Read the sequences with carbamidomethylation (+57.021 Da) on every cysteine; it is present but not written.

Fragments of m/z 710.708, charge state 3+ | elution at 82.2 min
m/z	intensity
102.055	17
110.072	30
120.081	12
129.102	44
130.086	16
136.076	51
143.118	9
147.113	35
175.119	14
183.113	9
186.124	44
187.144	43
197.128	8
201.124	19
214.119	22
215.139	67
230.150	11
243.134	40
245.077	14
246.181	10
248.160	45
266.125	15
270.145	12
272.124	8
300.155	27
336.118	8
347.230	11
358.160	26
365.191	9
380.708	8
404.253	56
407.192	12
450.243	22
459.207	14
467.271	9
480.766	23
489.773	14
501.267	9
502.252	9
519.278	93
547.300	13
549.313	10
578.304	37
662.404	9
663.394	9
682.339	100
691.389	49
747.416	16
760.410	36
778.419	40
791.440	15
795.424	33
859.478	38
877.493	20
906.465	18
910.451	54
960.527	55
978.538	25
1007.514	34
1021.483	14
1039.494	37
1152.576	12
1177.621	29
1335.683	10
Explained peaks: [(147.113, "y1 +K"), (248.160, "y2 +T"), (347.230, "y3 +V"), (404.253, "y4 +G"), (519.278, "y5 +N(deam)"), (682.339, "y6 +Y"), (795.424, "y7 +L"), (910.451, "y8 +D"), (1039.494, "y9 +E"), (1152.576, "y10 +L"), (214.119, "b2 +NV"), (450.243, "b4 +VH"), (578.304, "b5 +Q"), (691.389, "b6 +L"), (778.419, "b7 +S"), (877.493, "b8 +V"), (978.538, "b9 +T"), (489.773, "b9++"), (1335.683, "b12 +LED"), (129.102, "y1-H2O"), (130.086, "y1-NH3"), (230.150, "y2-H2O"), (501.267, "y5-H2O"), (502.252, "y5-NH3"), (1021.483, "y9-H2O"), (760.410, "b7-H2O"), (380.708, "b7-H2O++"), (859.478, "b8-H2O"), (960.527, "b9-H2O"), (480.766, "b9-H2O++"), (186.124, "a2"), (663.394, "a6"), (183.113, "internal LS-H2O"), (187.144, "internal TL-CO"), (197.128, "internal TL-H2O"), (201.124, "internal LS"), (215.139, "internal TL"), (243.134, "internal LE"), (245.077, "internal ED"), (266.125, "internal HQ"), (272.124, "internal N(deam)GV"), (336.118, "internal YN(deam)G"), (358.160, "internal LED"), (365.191, "internal VHQ"), (459.207, "internal TLED"), (102.055, "immonium E"), (110.072, "immonium H"), (136.076, "immonium Y")]
Sequence: NVVHQLSVTLEDLYN(deam)GVTK, 0.99
Modified residues: deamidation on N15 | Calculated monoisotopic mass: 2129.1004 Da | Matched intensity: 85% | Bond coverage: 16 of 18 | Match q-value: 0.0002 | Measured neutral mass: 2129.102 Da

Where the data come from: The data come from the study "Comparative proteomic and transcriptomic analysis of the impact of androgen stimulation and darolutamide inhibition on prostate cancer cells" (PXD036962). The biological source of the sample is Homo sapiens. Recorded for this sample: strain: VCaP; material: prostate cancer cell line. Enzyme: trypsin. Instrument and fragmentation method: Q Exactive Plus, HCD.